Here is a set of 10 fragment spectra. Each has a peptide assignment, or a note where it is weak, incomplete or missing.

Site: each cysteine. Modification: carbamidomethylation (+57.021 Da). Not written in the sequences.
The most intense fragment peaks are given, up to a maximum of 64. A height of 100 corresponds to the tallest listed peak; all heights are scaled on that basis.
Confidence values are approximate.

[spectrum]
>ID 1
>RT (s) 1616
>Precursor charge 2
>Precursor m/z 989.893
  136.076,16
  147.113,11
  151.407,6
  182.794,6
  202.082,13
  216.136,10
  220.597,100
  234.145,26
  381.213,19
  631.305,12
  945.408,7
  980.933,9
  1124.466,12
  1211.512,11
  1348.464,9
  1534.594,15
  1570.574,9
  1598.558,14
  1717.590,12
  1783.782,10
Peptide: NSNECYSGGIEDSYFSK, carrying a sodium ion in place of a proton (+21.982 Da) at an undetermined site
Certainty: 90%
Annotation: {"136.076": "imm(Y)", "147.113": "y1", "202.082": "b2", "216.136": "y2-H2O", "234.145": "y2", "381.213": "y3", "631.305": "y5", "1124.466": "y10", "1211.512": "y11", "1348.464": "b12", "1534.594": "y13", "1570.574": "a14", "1598.558": "b14"}

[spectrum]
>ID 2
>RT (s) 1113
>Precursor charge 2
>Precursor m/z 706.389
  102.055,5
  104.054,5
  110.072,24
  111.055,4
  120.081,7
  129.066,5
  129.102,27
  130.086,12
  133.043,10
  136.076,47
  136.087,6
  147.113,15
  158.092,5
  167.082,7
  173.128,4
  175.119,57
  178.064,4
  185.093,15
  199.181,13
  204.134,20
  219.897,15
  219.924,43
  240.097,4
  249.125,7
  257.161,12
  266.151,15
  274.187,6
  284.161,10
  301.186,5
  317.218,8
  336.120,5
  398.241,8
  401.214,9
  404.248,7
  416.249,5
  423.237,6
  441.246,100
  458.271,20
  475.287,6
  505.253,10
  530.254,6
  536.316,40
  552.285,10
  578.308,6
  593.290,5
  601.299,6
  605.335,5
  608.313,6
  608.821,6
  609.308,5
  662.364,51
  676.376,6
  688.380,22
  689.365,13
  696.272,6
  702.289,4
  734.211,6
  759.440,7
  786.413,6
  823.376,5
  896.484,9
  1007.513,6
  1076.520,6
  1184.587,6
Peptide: IICQHGNIASLGK isolated at M+1
Certainty: 90%
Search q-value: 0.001
Annotation: {"110.072": "imm(H)", "129.102": "y1-H2O", "130.086": "y1-NH3", "133.043": "imm(C(cam))", "147.113": "y1", "199.181": "a2", "204.134": "y2", "317.218": "y3", "404.248": "y4", "475.287": "y5", "759.440": "y8", "823.376": "b7", "896.484": "y9", "1007.513": "b9", "1076.520": "b10-H2O", "1184.587": "y11"}

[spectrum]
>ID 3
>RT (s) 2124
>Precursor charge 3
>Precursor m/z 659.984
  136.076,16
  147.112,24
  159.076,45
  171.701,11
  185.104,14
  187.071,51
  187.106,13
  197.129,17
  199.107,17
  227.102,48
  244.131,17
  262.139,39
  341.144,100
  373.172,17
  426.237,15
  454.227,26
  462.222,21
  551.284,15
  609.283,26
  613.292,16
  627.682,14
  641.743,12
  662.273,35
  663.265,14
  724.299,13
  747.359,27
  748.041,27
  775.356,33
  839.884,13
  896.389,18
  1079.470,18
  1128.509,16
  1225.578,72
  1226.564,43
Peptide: DAIPENLPPLTADFAEDK and a sodium ion in place of a proton (+21.982 Da), position not fixed by the fragments
Certainty: 40%
Annotation: {"147.112": "y1", "159.076": "a2", "187.071": "b2", "244.131": "y2-H2O", "262.139": "y2", "341.144": "int(PEN)", "373.172": "y3-H2O", "454.227": "int(IPEN)", "462.222": "y4", "551.284": "int(PENLP)", "609.283": "y5", "613.292": "y11++", "839.884": "y15++", "1128.509": "y10", "1225.578": "y11"}

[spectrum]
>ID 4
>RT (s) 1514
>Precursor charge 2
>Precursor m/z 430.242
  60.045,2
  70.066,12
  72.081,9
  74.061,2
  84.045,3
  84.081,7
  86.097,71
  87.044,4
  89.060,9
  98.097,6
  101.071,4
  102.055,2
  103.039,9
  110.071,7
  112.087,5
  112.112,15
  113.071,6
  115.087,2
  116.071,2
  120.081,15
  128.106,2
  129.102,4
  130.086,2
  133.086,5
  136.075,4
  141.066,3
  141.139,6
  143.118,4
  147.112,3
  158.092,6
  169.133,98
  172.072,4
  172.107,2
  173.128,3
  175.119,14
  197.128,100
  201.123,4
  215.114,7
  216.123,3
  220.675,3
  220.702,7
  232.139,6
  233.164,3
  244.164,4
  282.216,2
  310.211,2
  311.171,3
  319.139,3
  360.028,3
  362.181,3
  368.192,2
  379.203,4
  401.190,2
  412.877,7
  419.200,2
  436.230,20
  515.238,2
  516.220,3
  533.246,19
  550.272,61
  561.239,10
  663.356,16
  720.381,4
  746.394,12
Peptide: [+26.0157]-LGINGFGR
Certainty: 85%
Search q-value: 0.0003
Annotation: {"86.097": "imm(L/I)", "112.087": "imm(R-NH3)", "112.112": "a1", "120.081": "imm(F)", "158.092": "y1-NH3", "169.133": "a2", "172.072": "int(NG)", "175.119": "y1", "197.128": "b2", "215.114": "y2-NH3", "232.139": "y2", "282.216": "a3", "310.211": "b3", "319.139": "int(NGF)", "362.181": "y3-NH3", "419.200": "y4-NH3", "436.230": "y4", "533.246": "y5-NH3", "550.272": "y5", "663.356": "y6", "720.381": "y7"}

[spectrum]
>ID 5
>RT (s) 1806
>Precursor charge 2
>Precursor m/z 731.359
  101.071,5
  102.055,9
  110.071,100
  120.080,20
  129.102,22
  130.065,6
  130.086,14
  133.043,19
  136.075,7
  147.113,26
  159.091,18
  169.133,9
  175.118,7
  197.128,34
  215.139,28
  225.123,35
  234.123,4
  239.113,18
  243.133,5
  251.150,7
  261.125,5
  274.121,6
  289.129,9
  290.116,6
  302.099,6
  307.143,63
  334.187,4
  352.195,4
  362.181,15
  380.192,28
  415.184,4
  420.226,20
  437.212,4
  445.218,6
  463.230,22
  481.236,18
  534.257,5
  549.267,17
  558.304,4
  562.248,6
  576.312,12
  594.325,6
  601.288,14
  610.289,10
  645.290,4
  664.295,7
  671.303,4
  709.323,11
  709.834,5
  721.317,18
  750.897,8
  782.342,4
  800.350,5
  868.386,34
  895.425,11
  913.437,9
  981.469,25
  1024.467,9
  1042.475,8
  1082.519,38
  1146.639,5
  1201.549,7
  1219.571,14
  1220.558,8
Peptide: [+42.0106]-SLHTLFGDELCK
Certainty: 90%
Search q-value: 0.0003
Annotation: {"102.055": "a1", "110.071": "imm(H)", "120.080": "imm(F)", "129.102": "y1-H2O", "130.086": "y1-NH3", "133.043": "imm(C(cam))", "147.113": "y1", "215.139": "a2", "225.123": "b2-H2O", "239.113": "int(HT)", "243.133": "b2", "251.150": "int(LH)", "274.121": "int(LC)", "290.116": "y2-NH3", "302.099": "int(GDE)", "307.143": "y2", "352.195": "a3", "362.181": "b3-H2O", "380.192": "b3", "415.184": "int(GDEL)", "420.226": "y3", "463.230": "b4-H2O", "481.236": "b4", "549.267": "y4", "576.312": "b5-H2O", "594.325": "b5", "601.288": "y10-H2O++", "610.289": "y10++", "664.295": "y5", "721.317": "y6", "868.386": "y7", "895.425": "b8-H2O", "913.437": "b8", "981.469": "y8", "1024.467": "b9-H2O", "1042.475": "b9", "1082.519": "y9", "1201.549": "y10-H2O", "1219.571": "y10"}

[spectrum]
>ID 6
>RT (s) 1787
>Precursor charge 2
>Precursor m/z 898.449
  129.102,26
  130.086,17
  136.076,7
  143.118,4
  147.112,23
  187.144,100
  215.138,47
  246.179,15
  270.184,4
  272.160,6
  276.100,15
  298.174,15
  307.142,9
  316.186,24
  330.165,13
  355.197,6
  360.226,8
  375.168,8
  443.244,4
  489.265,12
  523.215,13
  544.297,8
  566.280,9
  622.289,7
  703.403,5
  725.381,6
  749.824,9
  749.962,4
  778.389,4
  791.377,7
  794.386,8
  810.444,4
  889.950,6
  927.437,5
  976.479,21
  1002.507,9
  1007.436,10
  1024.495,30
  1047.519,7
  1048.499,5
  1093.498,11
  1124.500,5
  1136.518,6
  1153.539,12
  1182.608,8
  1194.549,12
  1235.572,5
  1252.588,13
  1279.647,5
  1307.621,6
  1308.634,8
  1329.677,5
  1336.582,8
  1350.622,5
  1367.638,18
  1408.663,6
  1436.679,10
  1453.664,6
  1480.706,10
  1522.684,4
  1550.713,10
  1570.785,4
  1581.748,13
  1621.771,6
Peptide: TITLDVEPSDTIENVK + a sodium ion in place of a proton (+21.982 Da) (site open)
Certainty: 90%
Annotation: {"129.102": "y1-H2O", "130.086": "y1-NH3", "147.112": "y1", "187.144": "a2", "215.138": "b2", "246.179": "y2", "298.174": "b3-H2O", "316.186": "b3", "330.165": "int(TLD)", "360.226": "y3", "489.265": "y4", "544.297": "b5", "703.403": "y6", "791.377": "y14++", "889.950": "precursor-NH3++", "927.437": "y8", "1024.495": "y9", "1093.498": "b10", "1136.518": "y10-NH3", "1153.539": "y10", "1194.549": "b11", "1235.572": "y11-NH3", "1252.588": "y11", "1307.621": "b12", "1308.634": "b12 iso1", "1350.622": "y12-NH3", "1367.638": "y12", "1436.679": "b13", "1480.706": "y13", "1550.713": "b14", "1581.748": "y14"}

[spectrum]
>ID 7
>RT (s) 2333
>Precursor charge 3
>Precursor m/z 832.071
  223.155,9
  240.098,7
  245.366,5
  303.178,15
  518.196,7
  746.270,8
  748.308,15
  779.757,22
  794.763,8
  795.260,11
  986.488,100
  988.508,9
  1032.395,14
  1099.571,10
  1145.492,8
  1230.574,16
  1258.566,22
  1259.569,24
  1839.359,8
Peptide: EQQNAFYEILHLPNLTEEQR + a sodium ion in place of a proton (+21.982 Da) (site open)
Certainty: 40%
Annotation: {"303.178": "y2", "986.488": "y8", "1032.395": "b8", "1099.571": "y9", "1145.492": "b9", "1230.574": "a10", "1258.566": "b10", "1259.569": "b10 iso1"}

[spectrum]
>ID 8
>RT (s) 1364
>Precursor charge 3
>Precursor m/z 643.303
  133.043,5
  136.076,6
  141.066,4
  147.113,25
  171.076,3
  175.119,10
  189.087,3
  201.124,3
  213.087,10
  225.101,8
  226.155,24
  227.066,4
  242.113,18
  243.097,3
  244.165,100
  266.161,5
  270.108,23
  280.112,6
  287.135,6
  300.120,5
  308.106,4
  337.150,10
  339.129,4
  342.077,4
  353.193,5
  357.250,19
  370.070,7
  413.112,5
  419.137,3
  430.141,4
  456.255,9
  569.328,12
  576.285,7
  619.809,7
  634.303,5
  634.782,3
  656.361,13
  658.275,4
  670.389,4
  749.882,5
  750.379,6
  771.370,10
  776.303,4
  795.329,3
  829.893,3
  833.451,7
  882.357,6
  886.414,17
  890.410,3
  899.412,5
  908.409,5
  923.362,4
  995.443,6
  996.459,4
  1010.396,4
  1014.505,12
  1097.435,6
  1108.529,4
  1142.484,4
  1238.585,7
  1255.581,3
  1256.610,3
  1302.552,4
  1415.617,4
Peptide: [+26.0157]-NECFLSHKDDSPDLPK
Certainty: 85%
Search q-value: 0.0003
Annotation: {"133.043": "imm(C(cam))", "141.066": "b1", "147.113": "y1", "201.124": "int(LS)", "213.087": "int(PD)", "226.155": "y2-H2O", "242.113": "a2", "244.165": "y2", "266.161": "int(HK)", "270.108": "b2", "280.112": "int(CF-CO)", "300.120": "int(DSP)", "308.106": "int(CF)", "353.193": "int(SHK)", "357.250": "y3", "413.112": "b3-NH3", "430.141": "b3", "569.328": "y5", "576.285": "y10++", "619.809": "y11++", "656.361": "y6", "749.882": "y13++", "750.379": "y13++ iso1", "829.893": "y14++", "886.414": "y8", "1014.505": "y9"}

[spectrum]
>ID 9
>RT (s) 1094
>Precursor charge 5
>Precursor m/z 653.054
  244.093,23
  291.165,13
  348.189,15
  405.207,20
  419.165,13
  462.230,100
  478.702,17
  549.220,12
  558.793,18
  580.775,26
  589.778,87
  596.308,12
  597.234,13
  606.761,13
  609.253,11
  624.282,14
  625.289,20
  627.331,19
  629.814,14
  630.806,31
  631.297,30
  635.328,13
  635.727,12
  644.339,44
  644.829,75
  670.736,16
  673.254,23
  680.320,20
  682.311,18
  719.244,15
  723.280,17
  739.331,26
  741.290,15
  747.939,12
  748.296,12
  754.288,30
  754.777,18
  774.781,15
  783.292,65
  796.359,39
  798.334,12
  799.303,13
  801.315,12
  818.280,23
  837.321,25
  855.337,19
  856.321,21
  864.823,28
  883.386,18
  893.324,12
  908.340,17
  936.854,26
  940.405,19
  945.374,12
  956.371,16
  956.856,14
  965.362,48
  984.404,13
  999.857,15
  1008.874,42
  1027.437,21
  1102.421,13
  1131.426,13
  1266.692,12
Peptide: GGSGGSHGGGSGFGGESGGSYGGGEEASGSGGGYGGGSGK with a potassium ion in place of a proton (+37.956 Da) (unlocalised)
Certainty: 90%
Annotation: {"244.093": "int(GGE)", "291.165": "y3", "348.189": "y4", "405.207": "y5", "419.165": "b12-H2O++", "462.230": "y6", "597.234": "b8", "625.289": "y7", "682.311": "y8", "739.331": "y9", "754.777": "y18++", "774.781": "y19-NH3++", "783.292": "y19++", "796.359": "y10", "837.321": "b12-H2O", "855.337": "b12", "856.321": "y20-NH3++", "864.823": "y20++", "883.386": "y11", "908.340": "y21++", "936.854": "y22++", "940.405": "y12", "956.856": "y23-NH3++", "965.362": "y23++", "1008.874": "y24++", "1027.437": "y13"}

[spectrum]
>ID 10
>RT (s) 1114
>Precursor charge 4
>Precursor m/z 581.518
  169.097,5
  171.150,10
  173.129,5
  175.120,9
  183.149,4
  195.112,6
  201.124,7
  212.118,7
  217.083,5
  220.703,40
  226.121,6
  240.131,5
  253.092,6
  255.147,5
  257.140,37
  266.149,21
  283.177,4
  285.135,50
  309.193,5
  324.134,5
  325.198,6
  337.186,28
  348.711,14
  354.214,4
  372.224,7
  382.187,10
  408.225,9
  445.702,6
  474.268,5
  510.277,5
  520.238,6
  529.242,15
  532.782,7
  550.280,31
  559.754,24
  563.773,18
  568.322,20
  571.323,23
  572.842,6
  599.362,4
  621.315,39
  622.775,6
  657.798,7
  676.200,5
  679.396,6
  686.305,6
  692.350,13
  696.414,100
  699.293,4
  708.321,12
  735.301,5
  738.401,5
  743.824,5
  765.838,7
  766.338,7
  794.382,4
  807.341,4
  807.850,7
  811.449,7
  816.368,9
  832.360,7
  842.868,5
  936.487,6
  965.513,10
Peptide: HFPPAAATDTAADAHDPARPGAK with a calcium ion in place of two protons (+37.947 Da); the site is not settled
Certainty: 90%
Annotation: {"169.097": "int(PA)", "195.112": "int(PP)", "201.124": "y2-NH3", "217.083": "int(TD)", "226.121": "int(PGA)", "253.092": "int(HD)", "257.140": "a2", "266.149": "int(PPA)", "285.135": "b2", "325.198": "int(PAR)", "337.186": "int(PPAA)", "348.711": "y7++", "354.214": "y4-H2O", "372.224": "y4", "382.187": "b3", "408.225": "int(PPAAA)", "510.277": "y10++", "550.280": "b5", "599.362": "y6", "621.315": "b6", "657.798": "y13++", "679.396": "y7-NH3", "692.350": "b7", "696.414": "y7", "708.321": "y14++", "765.838": "y15++", "766.338": "y15++ iso1", "807.850": "y16-NH3++", "811.449": "y8", "842.868": "y17-H2O++"}

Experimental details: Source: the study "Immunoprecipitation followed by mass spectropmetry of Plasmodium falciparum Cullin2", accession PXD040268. Species: Plasmodium falciparum 3D7. Sample details: material: asexual blood-stage parasites (saponin-isolated); genotype: PfCullin-2-cDDHA knock-in (HA-tagged); treatment: bait PfCullin-2-HA; extract: anti-HA immunoprecipitate. Digestion was done with trypsin. Tandem mass spectra were obtained on Q Exactive HF by means of HCD fragmentation.